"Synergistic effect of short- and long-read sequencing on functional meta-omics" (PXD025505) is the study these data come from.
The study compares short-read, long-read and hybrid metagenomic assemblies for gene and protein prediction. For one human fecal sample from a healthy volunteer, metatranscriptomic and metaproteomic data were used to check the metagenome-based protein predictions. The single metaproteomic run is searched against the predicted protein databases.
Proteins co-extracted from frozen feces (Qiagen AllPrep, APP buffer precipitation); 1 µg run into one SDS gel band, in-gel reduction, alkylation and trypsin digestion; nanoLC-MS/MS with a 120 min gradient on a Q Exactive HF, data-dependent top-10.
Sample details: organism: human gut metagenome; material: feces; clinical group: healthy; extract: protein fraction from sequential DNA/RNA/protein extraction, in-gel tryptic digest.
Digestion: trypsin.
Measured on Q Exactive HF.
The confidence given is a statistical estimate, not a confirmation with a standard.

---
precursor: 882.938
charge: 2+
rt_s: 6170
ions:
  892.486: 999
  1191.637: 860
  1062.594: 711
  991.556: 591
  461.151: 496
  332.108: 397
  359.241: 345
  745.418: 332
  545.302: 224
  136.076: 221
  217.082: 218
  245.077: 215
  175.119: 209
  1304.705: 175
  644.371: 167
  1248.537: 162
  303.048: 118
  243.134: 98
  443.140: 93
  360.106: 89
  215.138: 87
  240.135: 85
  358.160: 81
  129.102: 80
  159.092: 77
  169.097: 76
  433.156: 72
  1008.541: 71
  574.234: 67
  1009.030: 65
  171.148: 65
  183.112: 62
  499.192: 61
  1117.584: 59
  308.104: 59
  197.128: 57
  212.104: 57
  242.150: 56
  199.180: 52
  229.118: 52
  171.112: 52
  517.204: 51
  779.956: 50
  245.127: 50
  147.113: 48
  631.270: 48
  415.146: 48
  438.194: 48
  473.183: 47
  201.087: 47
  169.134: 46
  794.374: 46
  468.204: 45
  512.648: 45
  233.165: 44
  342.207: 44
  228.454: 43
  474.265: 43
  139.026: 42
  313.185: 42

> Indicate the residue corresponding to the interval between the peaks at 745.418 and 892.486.
They sit 147.068 apart, and that matches phenylalanine (F) (residue mass 147.068).

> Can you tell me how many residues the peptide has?
It contains 16 residues.

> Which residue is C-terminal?
Arginine, written R.

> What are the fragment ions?
175.119: y1
359.241: y3
474.265: y4
545.302: y5
644.371: y6
745.418: y7
892.486: y8
991.556: y9
1062.594: y10
1191.637: y11
1304.705: y12
217.082: b2
332.108: b3
461.151: b4
574.234: b5
443.140: b4-H2O
433.156: a4
171.112: int. AV
201.087: int. EA
215.138: int. EL-CO
243.134: int. EL
245.077: int. DE
358.160: int. DEL
360.106: int. DDE
473.183: int. DDEL

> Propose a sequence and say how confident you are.
- TDDELEAVFTVADALR, 99%

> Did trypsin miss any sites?
Missed sites: 0.

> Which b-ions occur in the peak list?
b2, b3, b4 and b5.

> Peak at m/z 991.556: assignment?
At m/z 991.556: y9, corresponding to the last 9 residues (VFTVADALR), charge 1+.